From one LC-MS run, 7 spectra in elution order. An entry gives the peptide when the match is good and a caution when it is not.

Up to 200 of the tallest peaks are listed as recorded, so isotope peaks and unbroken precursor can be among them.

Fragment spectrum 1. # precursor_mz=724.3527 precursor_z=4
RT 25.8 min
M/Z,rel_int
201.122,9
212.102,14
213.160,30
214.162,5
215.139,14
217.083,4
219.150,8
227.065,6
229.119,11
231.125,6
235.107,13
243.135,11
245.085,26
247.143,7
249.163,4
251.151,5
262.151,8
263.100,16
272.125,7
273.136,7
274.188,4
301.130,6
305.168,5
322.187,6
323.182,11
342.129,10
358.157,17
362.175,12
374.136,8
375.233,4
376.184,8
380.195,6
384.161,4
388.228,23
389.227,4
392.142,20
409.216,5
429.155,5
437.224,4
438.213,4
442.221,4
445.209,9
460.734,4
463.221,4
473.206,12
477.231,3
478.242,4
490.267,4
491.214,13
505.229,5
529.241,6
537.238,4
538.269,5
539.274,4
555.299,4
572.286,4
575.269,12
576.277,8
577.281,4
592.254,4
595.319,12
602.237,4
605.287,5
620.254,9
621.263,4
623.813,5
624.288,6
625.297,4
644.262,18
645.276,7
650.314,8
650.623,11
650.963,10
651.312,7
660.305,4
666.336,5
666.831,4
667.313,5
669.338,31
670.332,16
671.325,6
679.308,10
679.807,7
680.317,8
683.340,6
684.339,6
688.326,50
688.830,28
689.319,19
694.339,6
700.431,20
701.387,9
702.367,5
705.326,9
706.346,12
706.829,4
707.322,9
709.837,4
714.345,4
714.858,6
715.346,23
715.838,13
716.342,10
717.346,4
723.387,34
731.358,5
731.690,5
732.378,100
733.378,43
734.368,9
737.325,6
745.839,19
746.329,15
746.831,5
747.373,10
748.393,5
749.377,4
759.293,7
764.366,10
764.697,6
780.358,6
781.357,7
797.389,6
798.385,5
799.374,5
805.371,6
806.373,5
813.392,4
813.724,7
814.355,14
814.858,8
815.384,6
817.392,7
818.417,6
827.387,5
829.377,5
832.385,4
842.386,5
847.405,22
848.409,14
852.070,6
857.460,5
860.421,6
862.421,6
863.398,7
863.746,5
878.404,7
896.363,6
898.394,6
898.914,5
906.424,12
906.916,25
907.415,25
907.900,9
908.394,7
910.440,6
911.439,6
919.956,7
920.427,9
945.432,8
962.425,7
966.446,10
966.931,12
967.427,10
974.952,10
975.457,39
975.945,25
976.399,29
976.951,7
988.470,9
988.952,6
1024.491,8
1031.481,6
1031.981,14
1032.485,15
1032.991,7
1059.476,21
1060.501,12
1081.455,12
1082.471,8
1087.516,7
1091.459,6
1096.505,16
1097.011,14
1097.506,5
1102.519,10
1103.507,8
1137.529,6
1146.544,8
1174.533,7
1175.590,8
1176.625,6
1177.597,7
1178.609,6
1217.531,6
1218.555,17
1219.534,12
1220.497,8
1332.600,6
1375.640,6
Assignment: VLEDFVEIHGKHN(deam)ERQDDHGYISR
Assignment confidence: 0.80
Competing matches: VLEDFVEIHGKHNERQ(deam)DDHGYISR (0.20)
From protein: Alpha-crystallin A chain (Cryaa, P24622); Species: Mus musculus
Labelled peaks under the best match: y(6) = 732.38, y(11)^2 = 688.33, y(6) iso1 = 733.38, y(16)^2 = 975.46, b(2) = 213.16, y(11)^2 iso1 = 688.83, y(15)^2 iso1 = 907.42, y(15)^2 = 906.92, y(6)-NH3 = 715.35, y(7) = 847.41, internal EDF = 392.14, y(12)^2 = 745.84, internal LED = 358.16, y(18)^2 = 1096.51, y(17)^2 iso1 = 1032.49, y(13)^2 = 814.36, y(7) iso1 = 848.41, y(18)^2 iso1 = 1097.01, y(17)^2 = 1031.98, internal EDFV = 491.21, y(5) = 595.32, y(16)-NH3^2 = 966.93, y(8)-NH3^2 = 473.21, internal HGK = 323.18, y(16)^3 = 650.62, y(16)-H2O^2 = 966.45, y(16)-NH3^2 iso1 = 967.43, y(19)^3 = 764.37, y(11)-H2O^2 = 679.31, y(16)^3 iso1 = 650.96, y(13)^2 iso1 = 814.86, internal EDF-H2O = 374.14, b(17)^2 = 1024.49, y(2) = 262.15, internal FVE = 376.18, y(14)^2 = 878.40, y(11)-H2O^2 iso1 = 679.81, y(17)^2 iso2 = 1032.99, y(8) = 962.43, y(20)^3 iso1 = 813.72, y(18)-H2O^2 = 1087.52, y(13)-H2O^2 = 805.37, y(11) = 1375.64, y(19)-NH3^2 = 1137.53, y(22)-H2O^2 = 1332.60, b(17)^3 = 683.34, b(12)-NH3^2 = 694.34, internal EIH = 380.20, y(15)-NH3^2 = 898.39, y(19)^3 iso1 = 764.70, y(12)-NH3^2 = 737.33, y(18)^2 iso2 = 1097.51, y(18)^3 = 731.36, b(2) iso1 = 214.16, y(18)^3 iso1 = 731.69, internal LEDF = 505.23, y(20)^3 = 813.39, y(3) = 375.23, y(9)-NH3^2 = 537.24

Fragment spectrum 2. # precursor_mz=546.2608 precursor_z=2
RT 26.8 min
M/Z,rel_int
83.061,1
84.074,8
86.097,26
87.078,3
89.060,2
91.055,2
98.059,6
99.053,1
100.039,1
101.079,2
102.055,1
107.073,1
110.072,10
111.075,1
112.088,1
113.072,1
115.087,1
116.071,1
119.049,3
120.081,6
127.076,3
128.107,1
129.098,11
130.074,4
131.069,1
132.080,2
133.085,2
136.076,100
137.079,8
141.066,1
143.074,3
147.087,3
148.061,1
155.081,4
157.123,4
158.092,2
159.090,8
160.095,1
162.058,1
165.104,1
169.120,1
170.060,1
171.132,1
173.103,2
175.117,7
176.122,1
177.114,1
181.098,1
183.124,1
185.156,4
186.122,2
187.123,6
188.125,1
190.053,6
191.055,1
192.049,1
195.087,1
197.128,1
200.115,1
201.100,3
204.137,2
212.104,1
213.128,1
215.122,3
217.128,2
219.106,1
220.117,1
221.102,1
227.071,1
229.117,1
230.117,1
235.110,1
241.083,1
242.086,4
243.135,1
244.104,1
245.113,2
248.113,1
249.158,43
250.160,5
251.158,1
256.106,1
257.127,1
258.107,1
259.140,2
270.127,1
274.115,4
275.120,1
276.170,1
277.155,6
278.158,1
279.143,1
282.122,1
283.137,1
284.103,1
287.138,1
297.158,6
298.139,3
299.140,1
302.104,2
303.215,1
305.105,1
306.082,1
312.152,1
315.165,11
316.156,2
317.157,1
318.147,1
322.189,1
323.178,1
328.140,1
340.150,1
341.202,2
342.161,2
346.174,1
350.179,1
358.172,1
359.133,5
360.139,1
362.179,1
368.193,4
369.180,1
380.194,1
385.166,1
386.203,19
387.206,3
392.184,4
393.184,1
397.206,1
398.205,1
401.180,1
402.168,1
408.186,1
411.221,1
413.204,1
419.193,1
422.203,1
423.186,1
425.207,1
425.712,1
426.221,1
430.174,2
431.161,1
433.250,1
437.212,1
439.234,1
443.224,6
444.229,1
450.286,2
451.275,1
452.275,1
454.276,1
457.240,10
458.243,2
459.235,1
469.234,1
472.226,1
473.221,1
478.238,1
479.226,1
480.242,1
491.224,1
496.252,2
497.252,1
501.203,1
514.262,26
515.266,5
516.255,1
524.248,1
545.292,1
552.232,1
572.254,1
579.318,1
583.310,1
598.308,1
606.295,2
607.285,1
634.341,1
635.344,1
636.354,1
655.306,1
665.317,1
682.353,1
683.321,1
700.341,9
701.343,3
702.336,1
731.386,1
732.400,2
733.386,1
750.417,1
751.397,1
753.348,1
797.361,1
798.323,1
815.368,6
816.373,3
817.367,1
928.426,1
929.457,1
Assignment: YLDWGAAN(-nh3)AK
Assignment confidence: 0.70
Competing matches: another sequence or form (0.30)
Labelled peaks: Imm-Y = 136.08, a(2) = 249.16, Imm-L/I = 86.10, y(6) = 514.26, y(4) = 386.20, y(3) = 315.17, y(5) = 457.24, y(7) = 700.34, Imm-W = 159.09, Imm-Y iso1 = 137.08, y(8) = 815.37, y(3)-H2O = 297.16, b(2) = 277.16, internal DWG = 359.13, y(6) iso1 = 515.27, a(2) iso1 = 250.16, y(4)-H2O = 368.19, b(3) = 392.18, y(4) iso1 = 387.21, y(7) iso1 = 701.34, y(3)-NH3 = 298.14, y(8) iso1 = 816.37, internal DWGA = 430.17, y(5) iso1 = 458.24, y(7)-NH3^2 = 342.16, internal LD = 229.12, y(7)-NH3 = 683.32, b(2) iso1 = 278.16, internal DWG iso1 = 360.14, y(4)-NH3 = 369.18, Imm-W iso1 = 160.10, y(3)-NH3 iso1 = 299.14, b(3) iso1 = 393.18, y(8)-H2O = 797.36, y(8)^2 = 408.19

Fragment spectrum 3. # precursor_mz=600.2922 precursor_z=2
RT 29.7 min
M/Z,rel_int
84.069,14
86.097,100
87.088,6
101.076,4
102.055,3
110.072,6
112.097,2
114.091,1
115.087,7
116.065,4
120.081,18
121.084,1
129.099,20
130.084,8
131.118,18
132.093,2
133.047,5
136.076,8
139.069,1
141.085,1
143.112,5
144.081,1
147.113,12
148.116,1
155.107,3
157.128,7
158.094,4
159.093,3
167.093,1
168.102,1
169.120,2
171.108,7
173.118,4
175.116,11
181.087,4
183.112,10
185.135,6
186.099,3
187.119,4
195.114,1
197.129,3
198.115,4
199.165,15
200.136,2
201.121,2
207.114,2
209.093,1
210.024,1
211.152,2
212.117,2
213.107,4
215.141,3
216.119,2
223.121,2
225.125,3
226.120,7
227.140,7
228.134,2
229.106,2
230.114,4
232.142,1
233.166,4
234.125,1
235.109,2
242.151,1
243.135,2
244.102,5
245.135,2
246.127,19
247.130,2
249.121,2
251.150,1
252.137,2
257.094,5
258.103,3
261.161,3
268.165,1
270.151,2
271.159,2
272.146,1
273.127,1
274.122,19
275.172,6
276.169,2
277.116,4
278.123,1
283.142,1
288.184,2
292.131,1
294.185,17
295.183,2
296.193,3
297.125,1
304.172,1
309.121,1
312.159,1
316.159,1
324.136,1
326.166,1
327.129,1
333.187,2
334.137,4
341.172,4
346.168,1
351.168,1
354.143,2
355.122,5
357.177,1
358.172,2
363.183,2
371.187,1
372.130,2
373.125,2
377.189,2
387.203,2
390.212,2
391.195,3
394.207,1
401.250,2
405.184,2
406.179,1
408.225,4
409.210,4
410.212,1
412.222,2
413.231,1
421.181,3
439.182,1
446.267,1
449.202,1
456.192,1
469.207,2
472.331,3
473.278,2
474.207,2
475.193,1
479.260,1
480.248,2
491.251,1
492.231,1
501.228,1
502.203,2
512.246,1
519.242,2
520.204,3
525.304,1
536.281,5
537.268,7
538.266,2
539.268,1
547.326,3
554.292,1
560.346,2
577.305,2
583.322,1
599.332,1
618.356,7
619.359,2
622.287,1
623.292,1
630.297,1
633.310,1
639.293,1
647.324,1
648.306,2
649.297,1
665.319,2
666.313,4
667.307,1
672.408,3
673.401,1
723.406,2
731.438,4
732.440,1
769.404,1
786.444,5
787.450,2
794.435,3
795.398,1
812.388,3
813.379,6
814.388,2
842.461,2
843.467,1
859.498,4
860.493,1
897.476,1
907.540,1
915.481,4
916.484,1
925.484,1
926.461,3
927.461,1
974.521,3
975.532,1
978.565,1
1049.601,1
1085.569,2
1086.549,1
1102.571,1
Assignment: IC(cam)LFEGAN(deam)FK
Assignment confidence: 0.95
Competing matches: nothing close
Elemental formula: C55H82N12O16S; Bond coverage: 8 of 9; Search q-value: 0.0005; From protein: Beta-crystallin B1 (Crybb1, Q9WVJ5); Species: Mus musculus; Stretches of unproven order: I1-C2
Labelled peaks: Imm-L/I = 86.10, a(2) = 246.13, b(2) = 274.12, Imm-F = 120.08, y(2) = 294.19, y(1) = 147.11, y(1)-NH3 = 130.08, y(5) = 537.27, y(7) = 813.38, y(6) = 666.31, y(3) = 409.21, y(3)-H2O = 391.20, y(8) = 926.46, Imm-E = 102.06, y(7) iso1 = 814.39, y(2)-H2O = 276.17, b(3) = 387.20, a(2) iso1 = 247.13, y(6)-H2O = 648.31, y(4) = 480.25, Imm-F iso1 = 121.08, y(8) iso1 = 927.46, y(3) iso1 = 410.21, y(1) iso1 = 148.12

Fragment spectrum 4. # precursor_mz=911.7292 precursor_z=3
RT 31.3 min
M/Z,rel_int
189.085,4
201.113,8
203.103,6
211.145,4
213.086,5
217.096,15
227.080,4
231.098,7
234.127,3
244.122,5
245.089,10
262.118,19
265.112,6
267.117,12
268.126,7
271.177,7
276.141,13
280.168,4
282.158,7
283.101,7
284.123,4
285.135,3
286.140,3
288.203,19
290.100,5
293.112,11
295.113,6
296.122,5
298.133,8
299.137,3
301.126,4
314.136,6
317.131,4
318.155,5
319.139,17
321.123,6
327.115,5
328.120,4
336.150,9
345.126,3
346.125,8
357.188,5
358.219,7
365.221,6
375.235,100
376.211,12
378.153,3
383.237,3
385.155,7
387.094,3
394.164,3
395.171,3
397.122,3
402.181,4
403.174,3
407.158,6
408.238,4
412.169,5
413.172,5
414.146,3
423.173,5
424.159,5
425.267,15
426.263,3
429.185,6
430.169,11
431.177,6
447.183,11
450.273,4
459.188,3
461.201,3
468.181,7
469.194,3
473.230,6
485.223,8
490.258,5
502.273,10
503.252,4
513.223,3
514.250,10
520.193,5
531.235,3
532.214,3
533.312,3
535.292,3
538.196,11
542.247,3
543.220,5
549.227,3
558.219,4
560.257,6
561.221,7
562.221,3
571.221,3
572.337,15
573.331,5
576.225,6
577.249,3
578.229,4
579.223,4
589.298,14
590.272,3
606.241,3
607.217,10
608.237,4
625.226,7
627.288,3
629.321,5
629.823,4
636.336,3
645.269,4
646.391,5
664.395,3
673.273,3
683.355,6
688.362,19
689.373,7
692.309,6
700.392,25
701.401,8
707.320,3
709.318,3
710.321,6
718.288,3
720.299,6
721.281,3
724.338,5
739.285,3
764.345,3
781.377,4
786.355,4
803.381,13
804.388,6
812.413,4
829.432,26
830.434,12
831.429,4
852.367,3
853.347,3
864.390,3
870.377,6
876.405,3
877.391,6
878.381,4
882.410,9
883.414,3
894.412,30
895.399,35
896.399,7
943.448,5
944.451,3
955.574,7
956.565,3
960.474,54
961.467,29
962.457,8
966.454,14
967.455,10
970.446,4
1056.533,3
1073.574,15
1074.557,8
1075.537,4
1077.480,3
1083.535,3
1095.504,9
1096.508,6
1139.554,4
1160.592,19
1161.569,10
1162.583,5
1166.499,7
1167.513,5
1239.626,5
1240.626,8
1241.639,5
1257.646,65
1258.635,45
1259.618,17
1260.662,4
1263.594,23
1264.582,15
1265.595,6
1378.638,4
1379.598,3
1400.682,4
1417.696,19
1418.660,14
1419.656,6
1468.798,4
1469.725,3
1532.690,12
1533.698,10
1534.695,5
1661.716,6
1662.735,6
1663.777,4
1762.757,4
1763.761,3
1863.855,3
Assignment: FNGQMYETTEDC(cam)PSIMEQFHLR
Assignment confidence: 0.99
Competing matches: nothing close
Elemental formula: C117H173N31O39S3; Bond coverage: 15 of 21; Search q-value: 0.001; From protein: Gamma-crystallin S (Crygs, O35486); Species: Mus musculus; Stretches of unproven order: F1-N2, Q4-E7, L21-R22
Labelled peaks: y(10) = 1257.65, y(7) = 960.47, y(6) = 829.43, y(5) = 700.39, y(11) = 1417.70, b(2) = 262.12, y(2) = 288.20, y(9) = 1160.59, b(3) = 319.14, y(4) = 572.34, y(3) = 425.27, y(8) = 1073.57, y(12) = 1532.69, y(6) iso1 = 830.43, b(4)-NH3 = 430.17, b(2)-NH3 = 245.09, y(12) iso1 = 1533.70, internal TED = 346.13, y(10)-NH3 = 1240.63, y(5) iso1 = 701.40, y(2)-NH3 = 271.18, b(5)-NH3 = 561.22, b(4)-H2O = 429.19, y(13) = 1661.72, y(5)-NH3 = 683.36, y(10)-H2O = 1239.63, y(10)-NH3 iso1 = 1241.64, y(12) iso2 = 1534.70, y(10)^2 = 629.32, y(7)-NH3 = 943.45, internal QMY = 423.17, internal C(cam)PS-H2O = 327.12, internal GQM = 317.13, y(10)^2 iso1 = 629.82, y(3)-NH3 = 408.24, y(6)-NH3 = 812.41, b(3)-H2O = 301.13, y(7)-NH3 iso1 = 944.45, a(2) = 234.13, internal C(cam)PS = 345.13, b(5)-NH3 iso1 = 562.22, internal YET = 394.16, y(8)-NH3 = 1056.53, y(15) = 1863.86

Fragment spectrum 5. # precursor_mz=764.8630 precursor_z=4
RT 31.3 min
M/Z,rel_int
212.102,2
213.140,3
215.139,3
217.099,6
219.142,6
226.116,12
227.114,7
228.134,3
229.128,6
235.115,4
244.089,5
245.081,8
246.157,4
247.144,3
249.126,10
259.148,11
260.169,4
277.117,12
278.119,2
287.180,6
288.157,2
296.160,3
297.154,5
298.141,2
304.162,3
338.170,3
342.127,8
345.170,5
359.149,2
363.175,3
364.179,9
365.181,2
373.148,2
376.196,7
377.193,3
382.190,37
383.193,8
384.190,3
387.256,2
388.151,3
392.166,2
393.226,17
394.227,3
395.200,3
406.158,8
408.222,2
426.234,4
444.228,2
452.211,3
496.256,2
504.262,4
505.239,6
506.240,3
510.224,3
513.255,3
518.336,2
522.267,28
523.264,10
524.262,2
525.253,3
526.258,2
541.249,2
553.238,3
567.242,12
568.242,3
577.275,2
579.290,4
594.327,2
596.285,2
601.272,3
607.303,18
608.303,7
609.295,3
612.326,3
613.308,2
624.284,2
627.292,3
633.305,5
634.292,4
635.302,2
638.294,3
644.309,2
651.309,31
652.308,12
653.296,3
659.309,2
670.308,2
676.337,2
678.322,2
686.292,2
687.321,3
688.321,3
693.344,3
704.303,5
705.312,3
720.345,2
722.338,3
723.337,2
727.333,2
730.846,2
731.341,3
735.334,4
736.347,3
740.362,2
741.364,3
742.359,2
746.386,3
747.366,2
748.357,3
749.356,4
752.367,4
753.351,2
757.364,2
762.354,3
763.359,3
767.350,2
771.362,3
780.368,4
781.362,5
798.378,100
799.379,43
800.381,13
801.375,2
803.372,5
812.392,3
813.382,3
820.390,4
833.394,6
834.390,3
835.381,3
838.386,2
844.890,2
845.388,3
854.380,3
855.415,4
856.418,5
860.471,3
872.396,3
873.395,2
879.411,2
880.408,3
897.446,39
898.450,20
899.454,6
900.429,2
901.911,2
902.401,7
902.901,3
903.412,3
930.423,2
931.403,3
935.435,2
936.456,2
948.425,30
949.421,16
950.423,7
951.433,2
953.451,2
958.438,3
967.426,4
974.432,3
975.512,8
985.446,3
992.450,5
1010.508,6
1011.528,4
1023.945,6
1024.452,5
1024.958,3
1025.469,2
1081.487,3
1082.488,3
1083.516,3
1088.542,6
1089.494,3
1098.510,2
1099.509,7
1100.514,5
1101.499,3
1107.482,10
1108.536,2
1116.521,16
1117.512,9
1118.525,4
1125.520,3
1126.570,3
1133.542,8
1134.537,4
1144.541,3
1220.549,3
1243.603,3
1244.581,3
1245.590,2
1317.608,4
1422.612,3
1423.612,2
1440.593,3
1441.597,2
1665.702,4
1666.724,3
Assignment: LMHPQPEDPAKESVQ(deam)DENLVFEEFAR
Assignment confidence: 0.55
Competing matches: LMHPQPEDPAKESVQDEN(deam)LVFEEFAR (0.20); another sequence or form (0.25)
Labelled peaks under the best match: y(6) = 798.38, y(6) iso1 = 799.38, y(7) = 897.45, b(3) = 382.19, y(5) = 651.31, b(8) = 948.43, y(4) = 522.27, y(7) iso1 = 898.45, b(5) = 607.30, y(3) = 393.23, b(10) = 1116.52, b(8) iso1 = 949.42, y(6) iso2 = 800.38, y(5) iso1 = 652.31, internal FE = 277.12, internal PQPED = 567.24, b(3)-H2O = 364.18, b(3) iso1 = 383.19, internal FEE = 406.16, internal PED = 342.13, y(3)-NH3 = 376.20, b(16)^2 = 902.40, b(5) iso1 = 608.30, b(8) iso2 = 950.42, y(7) iso2 = 899.45, y(4)-NH3 = 505.24, y(2)-NH3 = 229.13, b(7) = 833.39, b(18)^2 = 1023.95, b(18)^2 iso1 = 1024.45, y(6)-NH3 = 781.36, y(5)-H2O = 633.31, y(4)-H2O = 504.26, y(2) = 246.16, b(14)^2 = 780.37, internal PAKE = 426.23, y(12)^2 = 749.36, y(5)-NH3 = 634.29, b(16)^2 iso1 = 902.90, b(13)^2 iso1 = 731.34, internal PQPE = 452.21, b(8)-NH3 = 931.40, internal PQPED iso1 = 568.24, internal HPQ = 363.18, b(12)^2 = 687.32, b(18)^2 iso2 = 1024.96, y(3) iso1 = 394.23, b(13)-NH3^2 = 722.34, internal FEE-H2O = 388.15, b(15)^2 iso1 = 845.39, b(14)-H2O^2 = 771.36, b(7) iso1 = 834.39, internal VF = 247.14, y(7)-NH3 = 880.41, b(17)-NH3^2 = 958.44, y(4)-NH3 iso1 = 506.24, internal NL = 228.13, b(12)-H2O^2 = 678.32, b(15)^2 = 844.89, b(8) iso3 = 951.43, internal FE iso1 = 278.12, b(8)-H2O = 930.42, b(13)^2 = 730.85, b(3)-H2O iso1 = 365.18, b(10)-H2O = 1098.51

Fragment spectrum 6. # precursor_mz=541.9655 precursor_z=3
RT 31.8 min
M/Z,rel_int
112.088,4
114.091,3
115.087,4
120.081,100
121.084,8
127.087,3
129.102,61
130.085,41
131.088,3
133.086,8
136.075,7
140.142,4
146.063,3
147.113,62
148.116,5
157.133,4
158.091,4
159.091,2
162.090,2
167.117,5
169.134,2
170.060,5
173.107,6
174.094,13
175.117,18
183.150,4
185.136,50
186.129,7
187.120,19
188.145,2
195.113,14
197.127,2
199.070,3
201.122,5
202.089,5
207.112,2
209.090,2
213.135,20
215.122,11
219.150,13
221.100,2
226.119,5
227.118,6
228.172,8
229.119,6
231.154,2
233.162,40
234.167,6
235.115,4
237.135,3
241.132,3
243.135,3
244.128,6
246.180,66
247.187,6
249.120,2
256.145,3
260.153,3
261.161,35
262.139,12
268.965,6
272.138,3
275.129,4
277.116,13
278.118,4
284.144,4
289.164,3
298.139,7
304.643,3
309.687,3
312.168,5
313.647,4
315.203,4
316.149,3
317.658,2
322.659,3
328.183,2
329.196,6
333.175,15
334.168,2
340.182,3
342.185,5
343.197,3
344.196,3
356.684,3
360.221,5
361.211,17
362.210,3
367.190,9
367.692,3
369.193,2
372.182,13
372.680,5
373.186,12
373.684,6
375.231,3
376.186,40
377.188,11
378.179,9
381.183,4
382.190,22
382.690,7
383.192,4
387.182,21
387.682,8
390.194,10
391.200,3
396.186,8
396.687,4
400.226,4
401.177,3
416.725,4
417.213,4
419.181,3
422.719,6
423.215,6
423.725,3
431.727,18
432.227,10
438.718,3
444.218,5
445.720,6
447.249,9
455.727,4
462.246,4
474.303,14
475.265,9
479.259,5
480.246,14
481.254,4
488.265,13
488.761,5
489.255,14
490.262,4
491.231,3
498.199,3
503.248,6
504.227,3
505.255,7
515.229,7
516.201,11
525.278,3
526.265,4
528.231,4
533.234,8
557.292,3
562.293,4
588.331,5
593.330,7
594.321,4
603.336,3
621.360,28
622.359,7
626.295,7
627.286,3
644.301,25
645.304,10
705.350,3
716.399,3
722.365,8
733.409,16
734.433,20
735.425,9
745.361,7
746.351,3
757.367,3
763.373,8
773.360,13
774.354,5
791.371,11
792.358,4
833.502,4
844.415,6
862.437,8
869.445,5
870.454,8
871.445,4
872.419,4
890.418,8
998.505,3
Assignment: (ac)-SDRDKFVIFLDVK
Assignment confidence: 0.65
Competing matches: another sequence or form (0.35)
Labelled peaks: Imm-F = 120.08, y(2) = 246.18, y(1) = 147.11, y(1)-H2O = 129.10, y(1)-NH3 = 130.09, internal FLD = 376.19, y(5) = 621.36, b(5) = 644.30, b(6)-H2O^2 = 387.18, y(6) = 734.43, y(3) = 361.21, b(6)-H2O = 773.36, b(6) = 791.37, b(4) = 516.20, internal FLD iso1 = 377.19, b(5) iso1 = 645.30, b(6)-H2O^2 iso1 = 387.68, Imm-F iso1 = 121.08, y(2)-H2O = 228.17, b(6)^2 = 396.19, a(6) = 763.37, a(7) = 862.44, b(7) = 890.42, b(5)-H2O = 626.30, y(5) iso1 = 622.36, b(7)^2 = 445.72, y(1) iso1 = 148.12, b(6)^2 iso1 = 396.69, b(7)-H2O = 872.42, internal DKFV = 490.26, y(7) = 833.50, internal RDK = 400.23, Imm-R-NH3 = 112.09, b(5)-H2O^2 = 313.65, y(5)-H2O = 603.34, b(3) = 401.18, y(3)-H2O = 343.20, b(4)-H2O = 498.20, y(1)-NH3 iso1 = 131.09, internal LDV = 328.18

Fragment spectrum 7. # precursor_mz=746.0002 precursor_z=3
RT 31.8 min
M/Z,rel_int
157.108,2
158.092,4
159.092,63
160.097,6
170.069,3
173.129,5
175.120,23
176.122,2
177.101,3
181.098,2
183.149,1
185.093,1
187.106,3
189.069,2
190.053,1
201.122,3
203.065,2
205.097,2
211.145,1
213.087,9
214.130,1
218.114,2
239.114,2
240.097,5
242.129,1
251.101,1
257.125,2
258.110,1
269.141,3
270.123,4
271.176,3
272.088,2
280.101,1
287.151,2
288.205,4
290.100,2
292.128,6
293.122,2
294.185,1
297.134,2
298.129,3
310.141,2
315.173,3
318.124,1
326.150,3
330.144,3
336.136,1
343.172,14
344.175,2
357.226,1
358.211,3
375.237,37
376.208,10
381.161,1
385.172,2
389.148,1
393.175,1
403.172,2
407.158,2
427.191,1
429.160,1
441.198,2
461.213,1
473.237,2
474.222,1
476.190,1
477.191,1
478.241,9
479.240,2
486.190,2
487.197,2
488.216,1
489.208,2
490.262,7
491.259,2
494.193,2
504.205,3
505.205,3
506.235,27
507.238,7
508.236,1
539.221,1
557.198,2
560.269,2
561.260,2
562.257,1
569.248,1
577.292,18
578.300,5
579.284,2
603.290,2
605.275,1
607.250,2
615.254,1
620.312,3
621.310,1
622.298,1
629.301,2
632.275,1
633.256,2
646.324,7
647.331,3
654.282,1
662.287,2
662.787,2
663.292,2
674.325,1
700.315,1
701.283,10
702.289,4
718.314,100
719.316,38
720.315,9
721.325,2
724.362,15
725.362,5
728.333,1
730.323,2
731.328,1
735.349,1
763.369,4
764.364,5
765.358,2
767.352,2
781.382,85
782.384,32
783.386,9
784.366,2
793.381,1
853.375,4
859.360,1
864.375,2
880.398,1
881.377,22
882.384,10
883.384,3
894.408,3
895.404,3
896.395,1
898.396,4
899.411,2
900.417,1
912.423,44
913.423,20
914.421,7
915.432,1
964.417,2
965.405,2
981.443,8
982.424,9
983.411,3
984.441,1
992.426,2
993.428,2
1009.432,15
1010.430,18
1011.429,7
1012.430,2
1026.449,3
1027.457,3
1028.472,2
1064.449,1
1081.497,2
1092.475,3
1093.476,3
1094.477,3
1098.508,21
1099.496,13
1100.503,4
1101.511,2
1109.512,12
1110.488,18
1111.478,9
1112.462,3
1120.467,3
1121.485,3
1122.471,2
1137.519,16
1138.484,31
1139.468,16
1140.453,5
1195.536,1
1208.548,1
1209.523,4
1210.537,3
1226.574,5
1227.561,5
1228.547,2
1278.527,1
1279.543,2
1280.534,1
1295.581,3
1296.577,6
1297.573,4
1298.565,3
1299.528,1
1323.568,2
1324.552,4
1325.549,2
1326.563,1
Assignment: RGEYPDYQQ(deam)WMGFSDSIR
Assignment confidence: 0.50
Competing matches: RGEYPDYQ(deam)QWMGFSDSIR (0.45)
Labelled peaks under the best match: b(6) = 718.31, y(7) = 781.38, Imm-W = 159.09, y(8) = 912.42, b(6) iso1 = 719.32, y(3) = 375.24, y(7) iso1 = 782.38, b(9) = 1138.48, b(4) = 506.24, y(1) = 175.12, b(7) = 881.38, y(9) = 1098.51, y(8) iso1 = 913.42, a(9) = 1110.49, b(8) iso1 = 1010.43, y(5) = 577.29, b(8) = 1009.43, y(6) = 724.36, b(3) = 343.17, b(7) iso1 = 882.38, b(6)-NH3 = 701.28, a(4) = 478.24, b(6) iso2 = 720.32, internal PD = 213.09, y(7) iso2 = 783.39, a(8) = 981.44, b(8) iso2 = 1011.43, y(8) iso2 = 914.42, y(4) = 490.26, b(4) iso1 = 507.24, internal YQ = 292.13, Imm-W iso1 = 160.10, y(7)-NH3 = 764.36, y(10) = 1227.56, y(6) iso1 = 725.36, internal SI-CO = 173.13, y(5) iso1 = 578.30, y(1)-NH3 = 158.09, y(10)-H2O = 1209.52, y(2) = 288.21, b(6)-NH3 iso1 = 702.29, b(10) = 1324.55, y(7)-H2O = 763.37, y(8)-NH3 = 895.40, internal GF-CO = 177.10, internal PDYQ = 504.21, y(3)-NH3 = 358.21, internal SI = 201.12, b(3)-NH3 = 326.15, b(9)-H2O = 1120.47, y(2)-NH3 = 271.18, b(7) iso2 = 883.38, y(10)-H2O iso1 = 1210.54, a(3) = 315.17, y(8)-H2O = 894.41, b(4)-NH3 = 489.21, y(4)-NH3 = 473.24, internal SDS-H2O = 272.09, a(4) iso1 = 479.24, b(10)^2 = 662.79, b(5) = 603.29, internal GF = 205.10, y(5)-NH3 = 560.27, b(3) iso1 = 344.18, internal SDS = 290.10, b(8) iso3 = 1012.43, y(1)-H2O = 157.11, b(7)^2 = 441.20, internal DYQ = 407.16, internal MG = 189.07, b(10)^2 iso1 = 663.29, b(10) iso1 = 1325.55, b(8)-NH3 = 992.43, b(8)-NH3 iso1 = 993.43, internal PDYQQ(deam) = 633.26, y(1) iso1 = 176.12, internal SD = 203.07, b(6) iso3 = 721.33, y(9)-NH3 = 1081.50, internal YQQ(deam)W = 607.25, internal WM = 318.12, y(8) iso3 = 915.43, b(2) = 214.13, b(6)-H2O = 700.32, internal PD-CO = 185.09, b(10) iso2 = 1326.56, internal QQ(deam) = 258.11, y(3)-H2O = 357.23, internal MGF = 336.14, y(10)-H2O^2 = 605.28, b(4)-H2O = 488.22, b(10)-NH3^2 = 654.28

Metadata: Sample source (organism): Mus musculus. The study asks how diabetes changes the retinal proteome and O-glycoproteome in mice. Retinas from streptozotocin-induced diabetic and vehicle-treated control mice were taken 12 weeks after injection and analysed by global GeLC-MS/MS proteomics, with a separate O-glycan enriched workflow. Retina lysates in T-PER, SDS-PAGE with lanes cut into 3 fractions, in-gel trypsin digestion; nano-LC on a C18 column coupled to a Q Exactive HF-X, top-18 data-dependent MS2. The protease here was trypsin.